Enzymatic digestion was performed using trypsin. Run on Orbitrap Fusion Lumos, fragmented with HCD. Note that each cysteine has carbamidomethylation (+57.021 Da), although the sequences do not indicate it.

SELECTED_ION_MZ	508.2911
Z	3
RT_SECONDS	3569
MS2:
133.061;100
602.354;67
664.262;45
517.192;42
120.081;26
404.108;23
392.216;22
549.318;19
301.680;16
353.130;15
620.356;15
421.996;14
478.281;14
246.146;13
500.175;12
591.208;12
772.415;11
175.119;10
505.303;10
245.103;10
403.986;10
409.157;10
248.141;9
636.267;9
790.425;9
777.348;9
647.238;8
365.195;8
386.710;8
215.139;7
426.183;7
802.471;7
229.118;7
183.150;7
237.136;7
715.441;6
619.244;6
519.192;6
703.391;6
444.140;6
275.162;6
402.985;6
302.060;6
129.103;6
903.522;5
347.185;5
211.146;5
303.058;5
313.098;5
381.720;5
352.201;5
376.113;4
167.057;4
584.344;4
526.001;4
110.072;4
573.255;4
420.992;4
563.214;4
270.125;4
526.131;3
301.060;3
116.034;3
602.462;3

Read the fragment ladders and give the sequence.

Precursor m/z = 508.2911, charge = 3+, neutral mass = 1521.851 Da.

y series, read from the C-terminus, beginning at water plus a proton (19.018):
y(n) 392.216: +373.198 = an unassigned stretch
y(n) 505.303: +113.087 = L/I
y(n) 602.354: +97.051 = P
y(n) 715.441: +113.087 = L/I
y(n) 802.471: +87.030 = S
y(n) 903.522: +101.051 = T
MH+ minus the last y ion: 619.34 = an unassigned stretch

From a start of one proton (1.007), the b ions read from the N-terminal end:
b2 237.136: +236.129 = perhaps H + V (order unknown)
b3 365.195: +128.059 = Q
b4 478.281: +113.086 = L/I
b5 549.318: +71.037 = A
b6 620.356: +71.038 = A

These steps get as far as <236.129>QLAATSLPL<373.198>, leaving the gaps open. I and L are not distinguished.

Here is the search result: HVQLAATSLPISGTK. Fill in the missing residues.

HV accounts for the 236.129 gap (calc. 236.127).
SGTK accounts for the 373.198 gap (calc. 373.196).
Peptide mass: 1521.851 Da (calculated).

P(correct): 0.99
Explained peaks:
110.072 Imm-H
129.103 y1-18
237.136 b2
275.162 b5(2+)
301.680 y6(2+)
347.185 b3-18
352.201 b7-18(2+)
365.195 b3
392.216 y4
478.281 b4
505.303 y5
549.318 b5
584.344 y6-18
602.354 y6
620.356 b6
703.391 b7-18
715.441 y7
790.425 b8-18
802.471 y8
903.522 y9